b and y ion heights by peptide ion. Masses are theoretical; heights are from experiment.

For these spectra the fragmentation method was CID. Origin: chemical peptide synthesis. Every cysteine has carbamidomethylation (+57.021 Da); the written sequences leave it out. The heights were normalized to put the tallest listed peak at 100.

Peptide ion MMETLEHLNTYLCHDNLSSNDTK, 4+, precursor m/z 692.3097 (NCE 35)
248.160|2 "y2"
263.088|3 "b2"
392.131|1 "b3"
651.294|2 "y6"
677.978|2 "y17+++"
702.315|1 "y12++"
720.992|4 "y18+++"
758.687|6 "y19+++"
783.846|3 "y13++"
792.369|20 "y20+++"
834.370|5 "y14++"
835.383|100 "y21+++"
840.359|2 "b21+++"
874.042|3 "b22+++"
878.421|1 "y8"
879.064|54 "y22+++"
891.392|3 "y15++"
947.934|1 "y16++"
993.448|1 "y9"
1016.463|1 "y17++"
1058.469|2 "b17++"

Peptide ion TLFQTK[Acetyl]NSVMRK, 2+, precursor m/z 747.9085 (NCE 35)
215.139|2 "b2"
303.214|6 "y2"
362.207|5 "b3"
434.254|13 "y3"
438.235|1 "b7++"
452.755|3 "y7++"
481.751|1 "b8++"
490.266|4 "b4"
503.279|5 "y8++"
533.323|10 "y4"
567.308|15 "y9++"
591.314|5 "b5"
620.355|21 "y5"
640.843|100 "y10++"
674.856|6 "b11++"
697.385|12 "y11++"
734.398|32 "y6"
761.419|3 "b6"
875.462|2 "b7"
904.503|25 "y7"
962.494|4 "b8"
1005.551|55 "y8"
1061.563|3 "b9"
1133.609|27 "y9"
1192.603|2 "b10"
1280.678|19 "y10"
1348.704|11 "b11"

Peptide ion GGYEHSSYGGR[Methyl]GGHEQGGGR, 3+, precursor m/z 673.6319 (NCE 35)
278.114|4 "b3"
370.675|1 "y7++"
407.156|2 "b4"
427.697|2 "y9++"
469.686|1 "b9++"
474.242|6 "y5"
512.755|2 "y10++"
541.266|2 "y11++"
544.215|18 "b5"
569.777|20 "y12++"
583.255|3 "b11++"
603.284|4 "y6"
631.247|12 "b6"
640.276|5 "b13++"
651.308|24 "y13++"
694.824|31 "y14++"
708.806|5 "b14++"
718.279|2 "b7"
738.340|100 "y15++"
740.343|2 "y7"
773.327|4 "b15++"
806.870|66 "y16++"
837.356|2 "b16++"
854.386|5 "y9"
871.391|10 "y17++"
881.342|5 "b8"
894.378|1 "b18++"
922.888|3 "b19++"

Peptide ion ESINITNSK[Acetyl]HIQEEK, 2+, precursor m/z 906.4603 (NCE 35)
276.155|9 "y2"
330.166|1 "b3"
405.198|13 "y3"
444.209|11 "b4"
477.256|2 "y7++"
515.264|11 "b9++"
520.772|6 "y8++"
533.257|32 "y4"
557.293|11 "b5"
577.794|2 "y9++"
583.794|4 "b10++"
628.318|12 "y10++"
640.336|10 "b11++"
646.341|29 "y5"
658.341|2 "b6"
684.859|7 "y11++"
704.365|7 "b12++"
741.881|47 "y12++"
768.886|5 "b13++"
772.384|3 "b7"
783.400|47 "y6"
798.423|26 "y13++"
833.408|19 "b14++"
841.939|47 "y14++"
859.416|9 "b8"
953.505|18 "y7"
1029.521|6 "b9"
1040.537|29 "y8"
1154.580|49 "y9"
1166.580|12 "b10"
1255.628|100 "y10"
1279.664|26 "b11"
1368.712|16 "y11"
1407.723|32 "b12"
1482.755|3 "y12"
1536.765|22 "b13"
1665.808|2 "b14"

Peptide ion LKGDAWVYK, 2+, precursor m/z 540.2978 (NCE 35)
242.186|12 "b2"
243.140|1 "b5++"
310.176|5 "y2"
409.245|3 "y3"
414.235|4 "b4"
483.756|42 "y8++"
485.272|2 "b5"
595.324|2 "y4"
666.361|10 "y5"
671.351|2 "b6"
770.420|6 "b7"
781.388|4 "y6"
838.409|100 "y7"
933.483|5 "b8"
966.504|1 "y8"

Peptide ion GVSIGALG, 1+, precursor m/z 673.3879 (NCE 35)
357.213|2 "b4"
414.235|2 "b5"
430.266|10 "y5"
485.272|20 "b6"
517.298|18 "y6"
598.356|100 "b7"
616.366|2 "y7"

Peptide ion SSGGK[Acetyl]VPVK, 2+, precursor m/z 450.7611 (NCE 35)
147.113|18 "y1"
175.071|21 "b2"
232.093|3 "b3"
246.181|1 "y2"
289.114|4 "b4"
306.708|1 "y5++"
343.234|45 "y3"
363.729|34 "y7++"
407.245|17 "y8++"
442.302|60 "y4"
459.220|5 "b5"
558.288|33 "b6"
612.408|12 "y5"
655.341|2 "b7"
669.429|14 "y6"
726.451|100 "y7"
754.409|19 "b8"

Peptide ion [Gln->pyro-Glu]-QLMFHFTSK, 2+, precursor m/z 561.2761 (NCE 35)
234.145|11 "y2"
310.164|8 "y5++"
335.193|20 "y3"
356.164|42 "b3"
383.698|25 "y6++"
449.218|40 "y7++"
482.261|71 "y4"
488.223|2 "b8++"
503.232|10 "b4"
505.760|3 "y8++"
619.320|100 "y5"
640.291|46 "b5"
766.388|43 "y6"
787.360|19 "b6"
888.407|16 "b7"
897.429|6 "y7"
975.439|7 "b8"